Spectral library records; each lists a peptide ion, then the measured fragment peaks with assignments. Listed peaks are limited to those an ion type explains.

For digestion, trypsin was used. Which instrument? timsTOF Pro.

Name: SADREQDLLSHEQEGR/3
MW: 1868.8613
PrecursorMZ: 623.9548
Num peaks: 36
354.14 4 internal SHE
361.18 5 y3
369.66 4 y6-NH3++
378.17 38 y6++
401.67 5 b7++
421.69 18 y7++
458.20 4 b8++
472.21 6 y4-NH3
478.23 13 y8++
482.20 5 internal SHEQ
489.23 29 y4
524.20 4 internal HEQE
529.23 7 internal DREQ
534.77 14 y9++
558.26 5 b10++
559.24 4 b5
600.27 9 y5-H2O
617.79 5 b11-H2O++
617.95 22 parent-H2O+++
618.28 100 y5
626.79 4 b11++
659.30 4 a6
687.30 9 b6
691.31 12 b12++
755.33 49 y6
784.32 5 b7-H2O
802.32 97 b7
824.35 9 y7-H2O
825.34 6 y7-NH3
842.36 81 y7
856.39 4 y14++
915.40 59 b8
955.45 25 y8
1028.49 18 b9
1097.51 16 b10-H2O
1115.52 26 b10
ID confidence: 0.99